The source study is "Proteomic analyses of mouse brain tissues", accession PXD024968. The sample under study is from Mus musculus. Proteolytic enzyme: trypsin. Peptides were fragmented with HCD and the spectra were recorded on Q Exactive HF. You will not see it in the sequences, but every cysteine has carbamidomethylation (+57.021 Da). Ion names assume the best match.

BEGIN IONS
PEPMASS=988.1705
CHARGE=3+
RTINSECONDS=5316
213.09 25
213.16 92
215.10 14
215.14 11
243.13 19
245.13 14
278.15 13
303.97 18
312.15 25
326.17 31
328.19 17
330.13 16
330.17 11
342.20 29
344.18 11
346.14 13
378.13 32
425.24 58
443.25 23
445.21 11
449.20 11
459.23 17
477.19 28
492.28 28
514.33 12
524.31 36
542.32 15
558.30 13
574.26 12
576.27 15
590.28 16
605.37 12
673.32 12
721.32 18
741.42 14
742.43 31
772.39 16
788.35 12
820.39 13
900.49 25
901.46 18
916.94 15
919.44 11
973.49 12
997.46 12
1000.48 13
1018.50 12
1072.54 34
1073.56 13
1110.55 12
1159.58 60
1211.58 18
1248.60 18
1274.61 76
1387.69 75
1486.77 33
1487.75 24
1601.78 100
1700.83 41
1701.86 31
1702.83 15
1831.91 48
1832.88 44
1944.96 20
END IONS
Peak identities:
278.15	y2 +MK
492.28	y4 +TL
605.37	y5 +L
742.43	y6 +H
900.49	y8 +SA
1072.54	y10 +GD
1159.58	y11 +S
1274.61	y12 +D
1387.69	y13 +L
1486.77	y14 +V
1601.78	y15 +D
1700.83	y16 +V
1831.91	y17 +M
1944.96	y18 +I
213.16	b2 +VL
342.20	b3 +E
443.25	b4 +T
542.32	b5 +V
919.44	b8 +FDD
1018.50	b9 +V
425.24	b4-18
524.31	b5-18
1000.48	b9-18
514.33	a5
215.10	int DV
215.14	int LT
243.13	int LE
245.13	int IM
312.15	int ETV-18
326.17	int LET-18
328.19	int DVI
330.13	int DDV
330.17	int ETV
344.18	int LET
346.14	int MVD
378.13	int FDD
445.21	int MVDV
459.23	int DVIM
477.19	int VFDD
Rank 1: VLETVFDDVIMVDVLDSGDSAHLTLMK
Probability correct: 90%
Modified residues: none
Elemental formula: C130H212N30O44S2
Bond coverage: 19 of 26
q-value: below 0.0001
From protein: Glycogenin-1 (Gyg1, Q9R062)
Location: 50-76
Species: Mus musculus